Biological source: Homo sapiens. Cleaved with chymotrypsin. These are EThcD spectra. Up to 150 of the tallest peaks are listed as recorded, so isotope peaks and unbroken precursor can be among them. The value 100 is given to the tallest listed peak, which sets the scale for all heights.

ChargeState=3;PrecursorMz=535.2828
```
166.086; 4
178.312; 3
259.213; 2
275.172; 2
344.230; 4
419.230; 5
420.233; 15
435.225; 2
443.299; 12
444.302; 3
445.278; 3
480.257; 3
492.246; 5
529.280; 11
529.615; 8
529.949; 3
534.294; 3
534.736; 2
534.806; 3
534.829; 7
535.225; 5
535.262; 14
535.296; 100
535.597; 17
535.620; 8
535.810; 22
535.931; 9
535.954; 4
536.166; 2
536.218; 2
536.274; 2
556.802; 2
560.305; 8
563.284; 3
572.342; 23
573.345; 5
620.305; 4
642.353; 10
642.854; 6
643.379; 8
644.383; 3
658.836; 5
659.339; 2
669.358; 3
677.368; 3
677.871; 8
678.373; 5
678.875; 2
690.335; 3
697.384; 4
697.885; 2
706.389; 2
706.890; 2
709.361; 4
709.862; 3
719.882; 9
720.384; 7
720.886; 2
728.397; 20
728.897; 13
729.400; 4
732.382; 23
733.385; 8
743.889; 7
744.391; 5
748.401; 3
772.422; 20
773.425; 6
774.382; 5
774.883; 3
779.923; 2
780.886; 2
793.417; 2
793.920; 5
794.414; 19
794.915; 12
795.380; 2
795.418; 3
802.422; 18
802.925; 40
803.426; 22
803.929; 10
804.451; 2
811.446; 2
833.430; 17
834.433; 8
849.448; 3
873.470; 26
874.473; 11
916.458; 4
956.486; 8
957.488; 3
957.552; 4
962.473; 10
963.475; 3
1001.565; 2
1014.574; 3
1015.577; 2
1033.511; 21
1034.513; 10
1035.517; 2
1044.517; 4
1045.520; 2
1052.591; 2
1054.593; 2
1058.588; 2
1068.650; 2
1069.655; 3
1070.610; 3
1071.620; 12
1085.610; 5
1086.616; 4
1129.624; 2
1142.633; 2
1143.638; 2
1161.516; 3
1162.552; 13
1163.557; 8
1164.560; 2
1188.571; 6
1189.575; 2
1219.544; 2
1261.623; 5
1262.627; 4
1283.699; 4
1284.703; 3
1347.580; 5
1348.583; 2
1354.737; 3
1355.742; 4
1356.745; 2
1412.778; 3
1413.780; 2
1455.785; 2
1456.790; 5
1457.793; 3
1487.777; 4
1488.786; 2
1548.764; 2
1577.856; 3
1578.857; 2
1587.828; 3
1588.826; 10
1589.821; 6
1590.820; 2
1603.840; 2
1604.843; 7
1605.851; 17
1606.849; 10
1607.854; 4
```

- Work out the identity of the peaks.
  166.086: y1 +F; 435.225: y4 +PAT; 492.246: y5 +G; 563.284: y6 +A; 620.305: y7 +G; 748.401: y8 +K; 849.448: y9 +T; 732.382: z8; 833.430: z9 +T; 962.473: z10 +E; 1033.511: z11 +A; 1162.552: z12 +E; 1261.623: z13 +V; 743.889: z15^2+ +KP; 556.802: b11^2+; 669.358: b14^2+ +GPA; 719.882: b15^2+ +T; 344.230: c3 +TKP; 443.299: c4 +V; 572.342: c5 +E; 643.379: c6 +A; 772.422: c7 +E; 873.470: c8 +T; 1001.565: c9 +K; 1058.588: c10 +G; 1129.624: c11 +A; 1283.699: c13 +GP; 642.353: c13^2+; 1354.737: c14 +A; 677.871: c14^2+; 1455.785: c15 +T; 728.397: c15^2+; 733.385: z8+H; 834.433: z9+H; 963.475: z10+H; 1034.513: z11+H; 1163.557: z12+H; 1262.627: z13+H; 1487.777: z15+H; 529.280: precursor-H2O^3+; 802.422: precursor^2+; 1603.840: precursor; 444.302: c4 isotope; 529.615: precursor-H2O^3+ isotope; 529.949: precursor-H2O^3+ 2nd isotope; 573.345: c5 isotope; 642.854: c13^2+ isotope; 644.383: c6 isotope; 678.373: c14^2+ isotope; 678.875: c14^2+ 2nd isotope; 720.384: b15^2+ isotope; 720.886: b15^2+ 2nd isotope; 728.897: c15^2+ isotope; 729.400: c15^2+ 2nd isotope; 744.391: z15^2+ isotope; 773.425: c7 isotope; 874.473: c8 isotope; 1035.517: z11+H isotope; 1164.560: z12+H isotope; 1284.703: c13 isotope; 1355.742: c14 isotope; 1356.745: c14 2nd isotope; 1488.786: z15+H isotope

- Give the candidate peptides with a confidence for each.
  TKPVEAETKGAGPATF [0.99]

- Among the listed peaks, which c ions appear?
  c3, c4, c5, c6, c7, c8, c9, c10, c11, c13, c14 and c15.

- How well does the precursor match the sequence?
  +0.8 ppm, based on a calculated m/z of 535.2824.

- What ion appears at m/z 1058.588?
  The m/z 1058.588 peak is c10, meaning the first 10 residues (TKPVEAETKG), charge 1+.